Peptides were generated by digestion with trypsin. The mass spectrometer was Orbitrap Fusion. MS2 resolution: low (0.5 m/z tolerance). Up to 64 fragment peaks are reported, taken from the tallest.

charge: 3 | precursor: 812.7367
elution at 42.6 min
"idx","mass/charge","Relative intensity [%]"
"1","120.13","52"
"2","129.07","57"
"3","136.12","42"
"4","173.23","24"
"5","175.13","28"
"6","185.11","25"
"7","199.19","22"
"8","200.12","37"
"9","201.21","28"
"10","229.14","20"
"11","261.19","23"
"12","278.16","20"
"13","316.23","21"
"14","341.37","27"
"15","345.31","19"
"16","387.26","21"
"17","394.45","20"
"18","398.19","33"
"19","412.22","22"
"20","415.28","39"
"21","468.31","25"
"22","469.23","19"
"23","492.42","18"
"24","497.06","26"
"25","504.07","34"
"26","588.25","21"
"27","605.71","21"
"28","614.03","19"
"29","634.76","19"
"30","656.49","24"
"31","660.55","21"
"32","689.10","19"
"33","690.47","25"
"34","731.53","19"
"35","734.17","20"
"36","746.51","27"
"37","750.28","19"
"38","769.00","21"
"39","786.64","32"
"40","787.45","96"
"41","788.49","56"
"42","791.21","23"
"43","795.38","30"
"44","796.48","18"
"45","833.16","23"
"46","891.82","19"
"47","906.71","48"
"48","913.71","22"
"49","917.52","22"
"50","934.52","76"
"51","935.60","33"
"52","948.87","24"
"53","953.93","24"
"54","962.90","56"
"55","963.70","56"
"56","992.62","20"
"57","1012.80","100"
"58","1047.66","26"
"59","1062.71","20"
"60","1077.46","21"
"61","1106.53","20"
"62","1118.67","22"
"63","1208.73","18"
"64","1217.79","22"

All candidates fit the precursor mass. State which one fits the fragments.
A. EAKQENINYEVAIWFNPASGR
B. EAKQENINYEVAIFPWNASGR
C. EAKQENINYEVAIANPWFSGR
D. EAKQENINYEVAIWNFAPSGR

Choice B (EAKQENINYEVAIFPWNASGR). Tally of matched b and y ions: 7 for A, 12 for B, 8 for C and 8 for D.

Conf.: 99%
Interpreted peaks: imm. F 120.13, imm. Y 136.12, a2 173.23, y1 175.13, b4++ 229.14, y7++ 394.45, y5 504.07, y6 690.47, y13-H2O++ or y19+++ 746.51, y7 787.45, y7 isotope 788.49, b7-H2O 795.38, y8 934.52, y8 isotope 935.60, y9 1047.66, y10 or y19++ 1118.67, y11 1217.79